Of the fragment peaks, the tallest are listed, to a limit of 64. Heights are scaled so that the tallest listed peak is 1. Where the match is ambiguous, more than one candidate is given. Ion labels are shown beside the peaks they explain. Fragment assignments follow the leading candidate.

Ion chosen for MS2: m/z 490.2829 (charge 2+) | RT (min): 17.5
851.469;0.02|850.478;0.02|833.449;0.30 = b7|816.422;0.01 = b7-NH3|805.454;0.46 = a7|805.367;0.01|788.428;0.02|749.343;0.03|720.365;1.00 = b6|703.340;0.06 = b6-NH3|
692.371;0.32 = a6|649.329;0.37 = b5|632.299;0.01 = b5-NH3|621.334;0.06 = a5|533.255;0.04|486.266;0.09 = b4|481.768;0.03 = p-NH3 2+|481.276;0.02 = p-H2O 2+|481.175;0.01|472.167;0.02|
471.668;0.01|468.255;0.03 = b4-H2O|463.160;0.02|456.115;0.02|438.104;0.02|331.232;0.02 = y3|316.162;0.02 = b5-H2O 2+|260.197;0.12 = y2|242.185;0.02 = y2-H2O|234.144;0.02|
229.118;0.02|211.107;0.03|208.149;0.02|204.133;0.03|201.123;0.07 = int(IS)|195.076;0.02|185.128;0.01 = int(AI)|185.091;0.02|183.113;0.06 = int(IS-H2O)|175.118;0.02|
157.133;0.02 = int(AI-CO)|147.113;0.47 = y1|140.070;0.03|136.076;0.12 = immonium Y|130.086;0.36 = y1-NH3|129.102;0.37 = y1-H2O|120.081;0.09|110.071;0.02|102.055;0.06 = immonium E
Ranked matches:
1. REISYAIK | 99%
Modified residues: none
Mass error: +1.4 ppm
Intensity explained: 89%
Observed mass: 978.551 Da
Order taken from the database: R1-S4

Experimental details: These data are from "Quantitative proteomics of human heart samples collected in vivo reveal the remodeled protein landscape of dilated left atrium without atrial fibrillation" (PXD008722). The sample was prepared from Homo sapiens. Recorded for this sample: material: right atrium biopsy; clinical group: mitral valve regurgitation; fraction: 5. Digestion: trypsin. Setup: Q Exactive, HCD.